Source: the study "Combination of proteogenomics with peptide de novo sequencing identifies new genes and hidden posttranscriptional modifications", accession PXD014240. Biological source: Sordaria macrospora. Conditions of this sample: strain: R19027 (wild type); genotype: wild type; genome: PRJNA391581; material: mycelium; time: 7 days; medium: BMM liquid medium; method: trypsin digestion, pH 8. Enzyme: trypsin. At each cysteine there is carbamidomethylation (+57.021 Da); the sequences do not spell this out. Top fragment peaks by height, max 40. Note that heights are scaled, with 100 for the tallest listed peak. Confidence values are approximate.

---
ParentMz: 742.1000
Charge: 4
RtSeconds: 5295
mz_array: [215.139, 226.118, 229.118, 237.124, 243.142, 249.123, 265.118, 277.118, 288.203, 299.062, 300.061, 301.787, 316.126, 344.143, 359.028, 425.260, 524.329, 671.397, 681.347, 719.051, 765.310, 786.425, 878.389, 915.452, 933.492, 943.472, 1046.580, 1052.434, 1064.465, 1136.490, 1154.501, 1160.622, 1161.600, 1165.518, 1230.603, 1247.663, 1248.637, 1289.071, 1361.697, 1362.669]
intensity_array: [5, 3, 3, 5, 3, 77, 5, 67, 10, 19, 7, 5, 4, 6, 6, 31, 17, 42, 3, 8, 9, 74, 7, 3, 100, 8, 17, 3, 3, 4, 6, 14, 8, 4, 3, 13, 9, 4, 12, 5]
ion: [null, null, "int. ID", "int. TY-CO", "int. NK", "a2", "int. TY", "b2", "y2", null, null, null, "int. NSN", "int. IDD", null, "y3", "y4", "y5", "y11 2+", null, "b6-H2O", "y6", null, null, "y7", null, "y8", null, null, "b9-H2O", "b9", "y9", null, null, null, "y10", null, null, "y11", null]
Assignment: FEIDDYNKEWTYNSNLFDFVHLR [99%]
Chemical formula: C138H189N33O41 | Monoisotopic mass: 2964.3719 Da | Precursor mass error: -0.3 ppm | Intensity explained: 83% | Bonds covered: 12 of 22 | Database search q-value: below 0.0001 | Observed mass: 2964.371 Da | Order taken from the database: F1-E2, I3-E9, W10-Y12, L22-R23